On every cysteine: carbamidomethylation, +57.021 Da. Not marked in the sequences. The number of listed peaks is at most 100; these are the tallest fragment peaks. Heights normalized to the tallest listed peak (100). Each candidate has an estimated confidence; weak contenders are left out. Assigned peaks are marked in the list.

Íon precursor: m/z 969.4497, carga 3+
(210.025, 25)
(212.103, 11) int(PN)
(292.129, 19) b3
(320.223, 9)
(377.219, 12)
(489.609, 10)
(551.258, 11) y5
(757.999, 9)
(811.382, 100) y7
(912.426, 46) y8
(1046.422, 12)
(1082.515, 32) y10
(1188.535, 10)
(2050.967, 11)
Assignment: YAGLQDASEFIVDGPNM(+15.99)GLTPYSGMTR (possible)
Measured neutral mass: 2905.327 Da

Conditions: Species in the dataset: Leishmania tarentolae and Trypanosoma cruzi cruzi. Digested with trypsin. Spectra from Q Exactive.